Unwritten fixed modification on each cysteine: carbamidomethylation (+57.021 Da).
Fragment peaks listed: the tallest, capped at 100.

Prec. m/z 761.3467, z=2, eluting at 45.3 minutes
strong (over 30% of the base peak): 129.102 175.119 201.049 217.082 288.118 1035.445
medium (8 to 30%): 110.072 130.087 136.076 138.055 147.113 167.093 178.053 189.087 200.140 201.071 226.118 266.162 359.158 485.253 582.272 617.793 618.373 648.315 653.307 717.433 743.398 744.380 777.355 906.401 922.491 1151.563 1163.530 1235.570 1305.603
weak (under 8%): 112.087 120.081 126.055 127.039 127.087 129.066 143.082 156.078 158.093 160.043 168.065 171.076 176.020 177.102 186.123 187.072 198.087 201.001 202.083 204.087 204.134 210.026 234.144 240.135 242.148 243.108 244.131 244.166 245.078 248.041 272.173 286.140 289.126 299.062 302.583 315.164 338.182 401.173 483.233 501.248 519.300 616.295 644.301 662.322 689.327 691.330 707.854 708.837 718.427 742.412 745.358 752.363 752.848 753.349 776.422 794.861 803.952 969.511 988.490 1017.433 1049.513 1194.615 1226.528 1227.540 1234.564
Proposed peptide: SEAAKEEEYFYR, 0.99
Mods: none; Mass error: +0.3 ppm; Share of listed intensity explained: 37%; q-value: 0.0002; From protein: ATP synthase F1 subunit epsilon (GEV33_005520, A0A8J6HNN0); Protein positions: 32-43; Species: Tenebrio molitor; Precursor neutral mass: 1520.679 Da; Residues the ladder does not order: S1-E2
Fragment annotation: R-NH3 immonium (112.087) | F immonium (120.081) | Y immonium (136.076) | y(1)-NH3 (158.093) | y(1) (175.119) | a(2) (189.087) | b(2) (217.082) | b(3) (288.118) | y(2) (338.182) | b(4) (359.158) | y(3) (485.253) | y(8)²⁺ (582.272) | b(6) (616.295) | y(9)²⁺ (617.793) | y(10)-H2O²⁺ (644.301) | y(4) (648.315) | y(10)²⁺ (653.307) | y(11)-H2O²⁺ (708.837) | y(5) (777.355) | y(6) (906.401) | y(7)-H2O (1017.433) | y(7) (1035.445) | y(8) (1163.530) | y(9) (1234.564) | y(9) iso1 (1235.570) | y(10) (1305.603)

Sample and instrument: Organism: Tenebrio molitor. Proteins were cut into peptides with trypsin. The fragmentation method was HCD, and the measurements were made on Q Exactive HF.